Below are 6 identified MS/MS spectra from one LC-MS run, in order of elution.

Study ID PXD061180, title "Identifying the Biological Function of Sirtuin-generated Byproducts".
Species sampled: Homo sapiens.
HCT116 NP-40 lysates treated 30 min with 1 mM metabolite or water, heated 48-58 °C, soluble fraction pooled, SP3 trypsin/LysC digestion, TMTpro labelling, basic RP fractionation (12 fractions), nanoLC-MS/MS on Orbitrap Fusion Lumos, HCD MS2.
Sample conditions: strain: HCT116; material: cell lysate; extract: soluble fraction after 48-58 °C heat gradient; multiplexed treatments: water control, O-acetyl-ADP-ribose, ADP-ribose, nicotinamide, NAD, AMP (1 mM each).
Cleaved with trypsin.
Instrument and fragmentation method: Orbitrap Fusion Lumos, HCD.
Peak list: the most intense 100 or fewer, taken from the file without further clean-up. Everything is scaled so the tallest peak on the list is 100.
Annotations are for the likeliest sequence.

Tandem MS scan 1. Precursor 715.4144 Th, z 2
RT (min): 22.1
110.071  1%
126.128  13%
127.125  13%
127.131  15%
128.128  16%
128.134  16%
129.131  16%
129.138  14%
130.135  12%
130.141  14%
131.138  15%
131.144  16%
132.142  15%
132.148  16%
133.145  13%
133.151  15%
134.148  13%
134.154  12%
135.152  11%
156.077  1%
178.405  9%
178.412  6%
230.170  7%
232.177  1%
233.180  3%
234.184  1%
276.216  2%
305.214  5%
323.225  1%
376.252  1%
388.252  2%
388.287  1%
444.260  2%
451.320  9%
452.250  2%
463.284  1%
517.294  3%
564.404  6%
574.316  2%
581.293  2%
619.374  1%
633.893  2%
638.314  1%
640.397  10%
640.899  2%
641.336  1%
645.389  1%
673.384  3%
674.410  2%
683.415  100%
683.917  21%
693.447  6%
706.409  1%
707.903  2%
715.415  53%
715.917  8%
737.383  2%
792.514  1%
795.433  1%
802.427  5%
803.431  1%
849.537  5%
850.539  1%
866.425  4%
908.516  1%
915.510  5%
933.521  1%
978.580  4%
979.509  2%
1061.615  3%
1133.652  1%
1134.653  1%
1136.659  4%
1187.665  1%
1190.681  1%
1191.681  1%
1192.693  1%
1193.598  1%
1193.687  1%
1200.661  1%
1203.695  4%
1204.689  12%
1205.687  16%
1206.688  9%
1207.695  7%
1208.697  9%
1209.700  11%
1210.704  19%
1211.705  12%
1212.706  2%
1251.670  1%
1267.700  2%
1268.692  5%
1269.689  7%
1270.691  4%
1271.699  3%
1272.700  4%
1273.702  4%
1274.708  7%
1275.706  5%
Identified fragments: 451.320 is y1 +K(tmtpro), 564.404 is y2 +L, 693.447 is y3 +E, 792.514 is y4 +V, 849.537 is y5 +G, 978.580 is y6 +E, 452.250 is b1 +(tmtpro)-M(ox), 581.293 is b2 +E, 638.314 is b3 +G, 737.383 is b4 +V, 866.425 is b5 +E, 979.509 is b6 +L, 388.252 is y4-NH3(2+), 517.294 is b2-CH4SO, 574.316 is b3-CH4SO, 673.384 is b4-CH4SO, 802.427 is b5-CH4SO, 915.510 is b6-CH4SO, 683.415 is precursor-CH4SO(2+), 706.409 is precursor-H2O(2+), 715.415 is precursor(2+), 305.214 is intact tag, 126.128 is tag reporter, 127.125 is tag reporter, 127.131 is tag reporter, 128.128 is tag reporter, 128.134 is tag reporter, 129.131 is tag reporter, 129.138 is tag reporter, 130.135 is tag reporter, 130.141 is tag reporter, 131.138 is tag reporter, 131.144 is tag reporter, 132.142 is tag reporter, 132.148 is tag reporter, 133.145 is tag reporter, 133.151 is tag reporter, 134.148 is tag reporter, 134.154 is tag reporter, 135.152 is tag reporter, 683.917 is precursor-CH4SO(2+) 13C, 715.917 is precursor(2+) 13C, 803.431 is b5-CH4SO 13C, 850.539 is y5 13C
Candidates, best first:
#1 (tmtpro)-M(ox)EGVELK(tmtpro) (0.90)
Formula: C50[13C]14H110N10[15N]4O19S
Monoisotopic mass: 1428.8143 Da
Intensity explained: 70%
Backbone bonds with an ion: 6 of 6
From protein: BCL2/adenovirus E1B 19 kDa protein-interacting protein 2 (BNIP2, Q12982)
Location: 1-7
Stretches of unproven order: none

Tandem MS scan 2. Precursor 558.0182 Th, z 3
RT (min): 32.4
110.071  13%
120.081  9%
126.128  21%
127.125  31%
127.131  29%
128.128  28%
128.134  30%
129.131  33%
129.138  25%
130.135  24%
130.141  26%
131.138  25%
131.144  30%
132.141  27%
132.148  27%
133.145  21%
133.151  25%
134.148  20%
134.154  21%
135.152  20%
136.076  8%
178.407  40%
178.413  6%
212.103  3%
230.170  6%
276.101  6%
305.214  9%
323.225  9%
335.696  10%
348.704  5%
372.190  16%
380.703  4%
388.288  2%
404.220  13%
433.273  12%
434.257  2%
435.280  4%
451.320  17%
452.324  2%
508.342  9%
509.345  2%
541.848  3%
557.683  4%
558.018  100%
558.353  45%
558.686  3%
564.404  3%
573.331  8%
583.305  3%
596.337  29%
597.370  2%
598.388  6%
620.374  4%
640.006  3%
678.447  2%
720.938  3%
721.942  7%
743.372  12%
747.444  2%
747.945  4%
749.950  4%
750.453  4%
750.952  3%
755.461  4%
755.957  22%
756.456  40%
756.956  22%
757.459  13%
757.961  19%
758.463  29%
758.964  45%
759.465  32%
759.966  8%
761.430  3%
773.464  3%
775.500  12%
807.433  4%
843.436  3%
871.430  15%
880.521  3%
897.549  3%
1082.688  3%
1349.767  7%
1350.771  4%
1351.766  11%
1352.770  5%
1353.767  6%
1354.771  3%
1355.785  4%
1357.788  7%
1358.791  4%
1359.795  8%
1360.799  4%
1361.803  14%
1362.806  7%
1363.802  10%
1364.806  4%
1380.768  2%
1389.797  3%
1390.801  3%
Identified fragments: 451.320 is y1 +K(tmtpro), 564.404 is y2 +L, 678.447 is y3 +N, 775.500 is y4 +P, 1082.688 is y7 +PPL, 541.848 is y7(2+), 434.257 is b1 +(tmtpro)-E, 897.549 is b5, 573.331 is b2-NH3, 335.696 is b3-NH3(2+), 880.521 is b5-NH3, 558.018 is precursor(3+), 305.214 is intact tag, 126.128 is tag reporter, 127.125 is tag reporter, 127.131 is tag reporter, 128.128 is tag reporter, 128.134 is tag reporter, 129.131 is tag reporter, 129.138 is tag reporter, 130.135 is tag reporter, 130.141 is tag reporter, 131.138 is tag reporter, 131.144 is tag reporter, 132.141 is tag reporter, 132.148 is tag reporter, 133.145 is tag reporter, 133.151 is tag reporter, 134.148 is tag reporter, 134.154 is tag reporter, 135.152 is tag reporter, 452.324 is y1 13C, 558.353 is precursor(3+) 13C, 558.686 is precursor(3+) 13C2
Candidates, best first:
#1 (tmtpro)-ERPPLPNLK(tmtpro) (0.99)
Formula: C64[13C]14H132N16[15N]4O19
Monoisotopic mass: 1671.0329 Da
Intensity explained: 52%
Backbone bonds with an ion: 6 of 8
From protein: Protein diaphanous homolog 3 (DIAPH3, Q9NSV4)
Location: 86-94
Stretches of unproven order: P3-L5

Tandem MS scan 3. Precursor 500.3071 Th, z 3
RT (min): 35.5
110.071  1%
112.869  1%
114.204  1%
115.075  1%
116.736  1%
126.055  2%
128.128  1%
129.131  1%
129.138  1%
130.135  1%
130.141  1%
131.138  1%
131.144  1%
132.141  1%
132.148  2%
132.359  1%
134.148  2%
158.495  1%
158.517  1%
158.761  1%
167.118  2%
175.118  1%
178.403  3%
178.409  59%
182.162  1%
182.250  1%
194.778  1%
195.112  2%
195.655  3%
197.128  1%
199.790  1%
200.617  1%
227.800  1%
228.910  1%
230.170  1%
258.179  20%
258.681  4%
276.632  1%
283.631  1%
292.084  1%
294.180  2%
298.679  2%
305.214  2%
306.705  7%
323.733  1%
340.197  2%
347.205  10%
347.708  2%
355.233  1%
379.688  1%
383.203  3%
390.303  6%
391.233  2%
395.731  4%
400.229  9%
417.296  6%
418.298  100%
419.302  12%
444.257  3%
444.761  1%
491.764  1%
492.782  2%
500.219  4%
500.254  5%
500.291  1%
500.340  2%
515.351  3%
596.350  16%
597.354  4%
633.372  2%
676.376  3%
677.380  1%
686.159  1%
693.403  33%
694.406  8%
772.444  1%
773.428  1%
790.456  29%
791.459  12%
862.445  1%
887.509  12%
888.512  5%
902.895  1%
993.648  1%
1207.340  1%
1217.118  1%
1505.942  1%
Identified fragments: 175.118 is y1 +R, 400.229 is y4 +PAG, 200.617 is y4(2+), 596.350 is y6 +PV, 298.679 is y6(2+), 693.403 is y7 +P, 347.205 is y7(2+), 790.456 is y8 +P, 395.731 is y8(2+), 887.509 is y9 +P, 444.257 is y9(2+), 492.782 is y10(2+) +P, 418.298 is b1 +(tmtpro)-I, 515.351 is b2 +P, 383.203 is y4-NH3, 676.376 is y7-NH3, 773.428 is y8-NH3, 390.303 is a1, 167.118 is int PP-CO, 195.112 is int PP, 197.128 is int PV, 294.180 is int PPV, 391.233 is int PPPV, 305.214 is intact tag, 128.128 is tag reporter, 129.131 is tag reporter, 129.138 is tag reporter, 130.135 is tag reporter, 130.141 is tag reporter, 131.138 is tag reporter, 131.144 is tag reporter, 132.141 is tag reporter, 132.148 is tag reporter, 134.148 is tag reporter, 347.708 is y7(2+) 13C, 419.302 is b1 13C, 444.761 is y9(2+) 13C, 597.354 is y6 13C, 677.380 is y7-NH3 13C, 694.406 is y7 13C, 791.459 is y8 13C, 888.512 is y9 13C
Candidates, best first:
#1 (tmtpro)-IPPPPPPVPAGR (0.99)
Formula: C65[13C]7H116N16[15N]2O16
Monoisotopic mass: 1497.8992 Da
Intensity explained: 67%
Backbone bonds with an ion: 8 of 11
From protein: Vacuolar protein sorting-associated protein 37B (VPS37B, Q9H9H4)
Location: 207-218
Stretches of unproven order: P7-V8, P9-G11

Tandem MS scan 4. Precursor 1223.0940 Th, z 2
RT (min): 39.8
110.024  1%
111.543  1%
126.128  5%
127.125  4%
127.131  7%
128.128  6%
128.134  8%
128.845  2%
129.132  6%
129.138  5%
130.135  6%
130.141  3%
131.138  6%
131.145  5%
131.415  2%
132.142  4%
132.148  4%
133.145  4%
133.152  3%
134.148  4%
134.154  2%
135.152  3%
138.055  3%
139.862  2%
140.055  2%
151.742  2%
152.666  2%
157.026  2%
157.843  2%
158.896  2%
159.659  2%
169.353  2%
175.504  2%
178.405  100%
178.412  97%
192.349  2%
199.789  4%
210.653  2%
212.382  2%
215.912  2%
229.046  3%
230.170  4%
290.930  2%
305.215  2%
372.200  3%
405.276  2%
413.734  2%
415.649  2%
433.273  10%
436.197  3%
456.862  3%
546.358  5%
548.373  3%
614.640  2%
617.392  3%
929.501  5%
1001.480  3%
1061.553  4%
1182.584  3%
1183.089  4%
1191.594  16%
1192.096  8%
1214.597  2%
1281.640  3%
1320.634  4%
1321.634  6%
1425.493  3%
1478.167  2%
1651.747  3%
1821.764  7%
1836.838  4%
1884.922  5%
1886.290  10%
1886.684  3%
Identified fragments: 436.197 is y3 +M(ox)NR, 433.273 is b1 +(tmtpro)-Q, 546.358 is b2 +I, 617.392 is b3 +A, 1061.553 is b7, 1281.640 is b9 +GY, 372.200 is y3-CH4SO, 1001.480 is y8-CH4SO, 1320.634 is y11-CH4SO, 929.501 is b6-NH3, 405.276 is a1, 305.215 is intact tag, 126.128 is tag reporter, 127.125 is tag reporter, 127.131 is tag reporter, 128.128 is tag reporter, 128.134 is tag reporter, 129.132 is tag reporter, 129.138 is tag reporter, 130.135 is tag reporter, 130.141 is tag reporter, 131.138 is tag reporter, 131.145 is tag reporter, 132.142 is tag reporter, 132.148 is tag reporter, 133.145 is tag reporter, 133.152 is tag reporter, 134.148 is tag reporter, 134.154 is tag reporter, 135.152 is tag reporter, 1321.634 is y11-CH4SO 13C
Candidates, best first:
#1 (tmtpro)-QIANSQDGYVWQVTDM(ox)NR (0.90)
Formula: C98[13C]7H162N28[15N]2O35S
Monoisotopic mass: 2444.1715 Da
Intensity explained: 30%
Backbone bonds with an ion: 6 of 17
From protein: RNA-binding protein RO60 (RO60, P10155)
Location: 15-32
Stretches of unproven order: N4-D7, G8-Y9, V10-D15, M16-R18

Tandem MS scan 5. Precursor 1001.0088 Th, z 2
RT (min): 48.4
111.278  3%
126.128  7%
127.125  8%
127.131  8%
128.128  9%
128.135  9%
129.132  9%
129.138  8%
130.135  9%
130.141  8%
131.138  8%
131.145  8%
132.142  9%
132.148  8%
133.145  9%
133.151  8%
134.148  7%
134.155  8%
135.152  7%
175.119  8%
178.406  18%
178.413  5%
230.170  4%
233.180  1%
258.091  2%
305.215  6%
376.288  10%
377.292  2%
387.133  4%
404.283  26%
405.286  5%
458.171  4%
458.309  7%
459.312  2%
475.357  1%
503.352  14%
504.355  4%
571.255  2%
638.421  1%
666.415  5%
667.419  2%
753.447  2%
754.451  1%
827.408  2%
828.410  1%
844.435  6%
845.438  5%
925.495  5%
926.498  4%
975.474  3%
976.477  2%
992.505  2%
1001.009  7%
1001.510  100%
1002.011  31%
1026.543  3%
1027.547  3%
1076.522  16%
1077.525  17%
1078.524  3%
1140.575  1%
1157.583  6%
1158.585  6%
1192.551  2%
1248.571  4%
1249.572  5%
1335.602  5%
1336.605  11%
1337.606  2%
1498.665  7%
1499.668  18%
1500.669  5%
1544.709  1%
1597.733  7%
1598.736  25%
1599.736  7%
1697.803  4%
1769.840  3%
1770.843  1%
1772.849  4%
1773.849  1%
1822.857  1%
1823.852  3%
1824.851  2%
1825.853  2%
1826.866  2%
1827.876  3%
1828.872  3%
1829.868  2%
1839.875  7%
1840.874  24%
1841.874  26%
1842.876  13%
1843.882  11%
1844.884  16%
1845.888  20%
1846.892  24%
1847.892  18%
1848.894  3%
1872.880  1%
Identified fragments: 175.119 is y1 +R, 458.309 is y4 +ALV, 844.435 is y7 +PC(cam)E, 975.474 is y8 +M, 1076.522 is y9 +T, 1248.571 is y11 +GD, 1335.602 is y12 +S, 1498.665 is y13 +Y, 1597.733 is y14 +V, 404.283 is b1 +(tmtpro)-V, 503.352 is b2 +V, 666.415 is b3 +Y, 753.447 is b4 +S, 925.495 is b6 +GD, 1026.543 is b7 +T, 1157.583 is b8 +M, 827.408 is y7-NH3, 376.288 is a1, 475.357 is a2, 638.421 is a3, 992.505 is precursor-NH3(2+), 1001.009 is precursor(2+), 387.133 is int PC(cam)E, 458.171 is int PC(cam)EA, 571.255 is int PC(cam)EAL, 305.215 is intact tag, 126.128 is tag reporter, 127.125 is tag reporter, 127.131 is tag reporter, 128.128 is tag reporter, 128.135 is tag reporter, 129.132 is tag reporter, 129.138 is tag reporter, 130.135 is tag reporter, 130.141 is tag reporter, 131.138 is tag reporter, 131.145 is tag reporter, 132.142 is tag reporter, 132.148 is tag reporter, 133.145 is tag reporter, 133.151 is tag reporter, 134.148 is tag reporter, 134.155 is tag reporter, 135.152 is tag reporter, 377.292 is a1 13C, 405.286 is b1 13C, 459.312 is y4 13C, 504.355 is b2 13C, 667.419 is b3 13C, 754.451 is b4 13C, 828.410 is y7-NH3 13C, 845.438 is y7 13C, 926.498 is b6 13C, 976.477 is y8 13C, 1027.547 is b7 13C, 1077.525 is y9 13C, 1078.524 is y9 13C2, 1158.585 is b8 13C, 1249.572 is y11 13C
Candidates, best first:
#1 (tmtpro)-VVYSGDTMPC(cam)EALVR (0.99)
Formula: C80[13C]7H142N20[15N]2O27S2
Monoisotopic mass: 2000.0032 Da
Intensity explained: 46%
Backbone bonds with an ion: 9 of 14
From protein: Zinc phosphodiesterase ELAC protein 2 (ELAC2, Q9BQ52)
Location: 661-675
Stretches of unproven order: G5-D6, P9-E11, A12-V14

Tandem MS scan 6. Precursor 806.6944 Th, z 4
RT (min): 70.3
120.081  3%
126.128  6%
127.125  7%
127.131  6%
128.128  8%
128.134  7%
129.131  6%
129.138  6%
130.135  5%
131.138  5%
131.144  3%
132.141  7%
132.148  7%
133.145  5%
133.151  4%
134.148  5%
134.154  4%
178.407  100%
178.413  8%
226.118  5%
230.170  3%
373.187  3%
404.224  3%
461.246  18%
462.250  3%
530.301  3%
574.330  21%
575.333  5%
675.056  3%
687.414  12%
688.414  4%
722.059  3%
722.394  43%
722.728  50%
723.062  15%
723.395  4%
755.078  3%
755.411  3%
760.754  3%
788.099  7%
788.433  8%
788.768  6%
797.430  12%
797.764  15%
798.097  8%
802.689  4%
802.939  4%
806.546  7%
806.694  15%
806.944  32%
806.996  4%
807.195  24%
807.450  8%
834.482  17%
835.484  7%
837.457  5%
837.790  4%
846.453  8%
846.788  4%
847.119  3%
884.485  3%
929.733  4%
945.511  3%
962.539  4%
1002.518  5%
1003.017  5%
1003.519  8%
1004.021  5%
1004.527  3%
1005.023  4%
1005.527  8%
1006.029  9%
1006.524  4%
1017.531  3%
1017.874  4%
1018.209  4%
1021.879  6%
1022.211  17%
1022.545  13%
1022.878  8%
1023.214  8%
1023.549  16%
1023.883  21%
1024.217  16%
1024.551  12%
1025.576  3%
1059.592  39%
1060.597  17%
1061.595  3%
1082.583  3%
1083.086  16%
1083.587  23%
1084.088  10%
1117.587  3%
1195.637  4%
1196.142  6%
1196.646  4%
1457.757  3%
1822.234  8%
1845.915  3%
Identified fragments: 404.224 is y4, 461.246 is y5 +G, 574.330 is y6 +I, 687.414 is y7 +I, 834.482 is y8 +F, 962.539 is y9 +Q, 1059.592 is y10 +P, 530.301 is y10(2+), 1845.915 is y17, 1025.576 is b12(2+), 1083.086 is b13(2+) +D, 722.394 is b13(3+), 1195.637 is b15(2+) +PQ, 797.430 is b15(3+), 846.453 is b16(3+) +F, 945.511 is y9-NH3, 806.694 is precursor(4+), 226.118 is int PQ, 373.187 is int PQF, 120.081 is immonium F, 126.128 is tag reporter, 127.125 is tag reporter, 127.131 is tag reporter, 128.128 is tag reporter, 128.134 is tag reporter, 129.131 is tag reporter, 129.138 is tag reporter, 130.135 is tag reporter, 131.138 is tag reporter, 131.144 is tag reporter, 132.141 is tag reporter, 132.148 is tag reporter, 133.145 is tag reporter, 133.151 is tag reporter, 134.148 is tag reporter, 134.154 is tag reporter, 462.250 is y5 13C, 575.333 is y6 13C, 688.414 is y7 13C, 722.728 is b13(3+) 13C, 723.062 is b13(3+) 13C2, 723.395 is b13(3+) 13C3, 797.764 is b15(3+) 13C, 798.097 is b15(3+) 13C2, 806.944 is precursor(4+) 13C, 807.195 is precursor(4+) 13C2, 807.450 is precursor(4+) 13C3, 835.484 is y8 13C, 846.788 is b16(3+) 13C, 847.119 is b16(3+) 13C2, 1060.597 is y10 13C, 1061.595 is y10 13C2, 1083.587 is b13(2+) 13C, 1084.088 is b13(2+) 13C2, 1196.142 is b15(2+) 13C, 1196.646 is b15(2+) 13C2
Candidates, best first:
#1 (tmtpro)-GIEWK(tmtpro)RPTEIC(cam)ADPQFIIGGATR (0.99)
Formula: C132[13C]14H233N35[15N]4O40S
Monoisotopic mass: 3222.7469 Da
Intensity explained: 61%
Backbone bonds with an ion: 9 of 22
From protein: Calpain-2 catalytic subunit (CAPN2, P17655)
Location: 72-94
Stretches of unproven order: G1-R6, P7-A12, G20-R23